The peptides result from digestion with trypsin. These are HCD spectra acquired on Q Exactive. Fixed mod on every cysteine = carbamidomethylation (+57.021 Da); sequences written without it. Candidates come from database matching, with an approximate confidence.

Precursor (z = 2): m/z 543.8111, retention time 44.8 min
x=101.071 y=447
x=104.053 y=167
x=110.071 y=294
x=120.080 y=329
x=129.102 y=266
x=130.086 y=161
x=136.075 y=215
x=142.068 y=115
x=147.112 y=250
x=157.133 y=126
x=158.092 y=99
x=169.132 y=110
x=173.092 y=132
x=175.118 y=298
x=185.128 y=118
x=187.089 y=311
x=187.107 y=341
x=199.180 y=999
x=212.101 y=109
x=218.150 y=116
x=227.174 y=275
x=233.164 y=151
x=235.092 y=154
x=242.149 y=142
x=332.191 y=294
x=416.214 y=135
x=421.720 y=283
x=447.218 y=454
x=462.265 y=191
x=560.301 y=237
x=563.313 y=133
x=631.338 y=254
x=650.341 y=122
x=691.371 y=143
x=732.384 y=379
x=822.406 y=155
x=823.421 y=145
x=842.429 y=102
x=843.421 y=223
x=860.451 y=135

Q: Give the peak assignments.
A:
199.18  a2
447.22  y4
101.07  immonium Q
732.38  y7
332.19  y3
421.72  y8-H2O++
227.17  b2
129.10  y1-H2O
631.34  y6
147.11  y1
560.30  y5
843.42  y8-NH3
130.09  y1-NH3
242.15  LQ internal
860.45  y8
173.09  TA internal
157.13  AI-CO internal
185.13  AI internal
218.15  y2
842.43  y8-H2O

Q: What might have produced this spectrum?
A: LLQTAIDNAK
Confidence in the match: 99%
Close rivals: none

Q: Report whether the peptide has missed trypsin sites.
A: Zero.

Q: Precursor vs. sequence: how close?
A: The theoretical value, m/z 543.8113, yields a relative error of -0.4 ppm.

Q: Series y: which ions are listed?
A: y1, y2, y3, y4, y5, y6, y7 and y8.